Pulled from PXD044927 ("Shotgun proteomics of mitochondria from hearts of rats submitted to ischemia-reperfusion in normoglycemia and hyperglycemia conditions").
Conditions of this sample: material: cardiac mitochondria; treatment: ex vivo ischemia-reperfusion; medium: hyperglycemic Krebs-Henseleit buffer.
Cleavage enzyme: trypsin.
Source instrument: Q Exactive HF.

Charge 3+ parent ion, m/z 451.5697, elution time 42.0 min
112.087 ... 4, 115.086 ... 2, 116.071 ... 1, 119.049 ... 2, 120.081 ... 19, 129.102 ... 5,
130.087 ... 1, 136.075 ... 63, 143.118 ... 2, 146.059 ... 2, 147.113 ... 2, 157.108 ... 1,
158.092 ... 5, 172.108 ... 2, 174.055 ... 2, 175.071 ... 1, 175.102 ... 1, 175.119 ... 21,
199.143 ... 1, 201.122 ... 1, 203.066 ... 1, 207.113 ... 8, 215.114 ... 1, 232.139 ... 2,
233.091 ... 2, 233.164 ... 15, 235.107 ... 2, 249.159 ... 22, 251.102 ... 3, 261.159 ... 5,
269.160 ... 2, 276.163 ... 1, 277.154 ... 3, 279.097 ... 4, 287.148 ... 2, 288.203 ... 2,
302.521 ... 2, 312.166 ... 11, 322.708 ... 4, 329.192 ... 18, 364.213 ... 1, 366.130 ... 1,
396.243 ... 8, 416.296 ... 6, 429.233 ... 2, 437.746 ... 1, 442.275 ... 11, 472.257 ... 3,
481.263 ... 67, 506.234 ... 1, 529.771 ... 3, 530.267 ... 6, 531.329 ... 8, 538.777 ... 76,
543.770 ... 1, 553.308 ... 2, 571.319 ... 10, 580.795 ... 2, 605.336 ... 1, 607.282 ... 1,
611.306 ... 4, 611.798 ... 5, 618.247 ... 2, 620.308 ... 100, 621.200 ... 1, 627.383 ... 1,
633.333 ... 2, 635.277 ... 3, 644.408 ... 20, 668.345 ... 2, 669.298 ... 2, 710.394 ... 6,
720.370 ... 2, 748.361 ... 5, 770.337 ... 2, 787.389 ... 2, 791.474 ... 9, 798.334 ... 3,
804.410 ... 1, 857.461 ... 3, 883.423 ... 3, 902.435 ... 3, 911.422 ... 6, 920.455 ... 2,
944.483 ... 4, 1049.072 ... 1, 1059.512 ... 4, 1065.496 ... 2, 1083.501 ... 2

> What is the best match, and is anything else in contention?
1) IYDSFRELPGR, 99%

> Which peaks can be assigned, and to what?
immonium R-NH3 at 112.087, immonium F at 120.081, immonium Y at 136.075, y1-H2O+ at 157.108, y1-NH3+ at 158.092, int(DS-CO) at 175.071, y1+ at 175.119, int(DS) at 203.066, int(SF-CO) at 207.113, y2-NH3+ at 215.114, y2+ at 232.139, int(SF) at 235.107, a2+ at 249.159, int(YD-CO) at 251.102, b2+ at 277.154, int(YD) at 279.097, y3-NH3+ at 312.166, y3+ at 329.192, y6++ at 364.213, int(YDS) at 366.130, y7-NH3++ at 429.233, y7++ at 437.746, y4+ at 442.275, y8-H2O++ at 472.257, y8++ at 481.263, int(DSFR) at 506.234, y9-H2O++ at 529.771, y9-NH3++ at 530.267, y9++ at 538.777, y5-H2O+ at 553.308, y5+ at 571.319, y10-H2O++ at 611.306, y10-NH3++ at 611.798, y10++ at 620.308, y6-NH3+ at 710.394, y7-NH3+ at 857.461, a7+ at 883.423, b7+ at 911.422, y9-NH3+ at 1059.512

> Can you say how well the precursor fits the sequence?
Error in ppm: -0.9 (calculated m/z 451.5701).

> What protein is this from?
NADH dehydrogenase [ubiquinone] 1 alpha subcomplex subunit 10, mitochondrial (Ndufa10, Q561S0), residues 327 to 337 (shared; other genes: 1).

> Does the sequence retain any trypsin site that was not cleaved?
1: after R6.

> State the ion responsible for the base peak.
The signal at m/z 620.308 corresponds to y10++, namely the last 10 residues (YDSFRELPGR), charge 2+.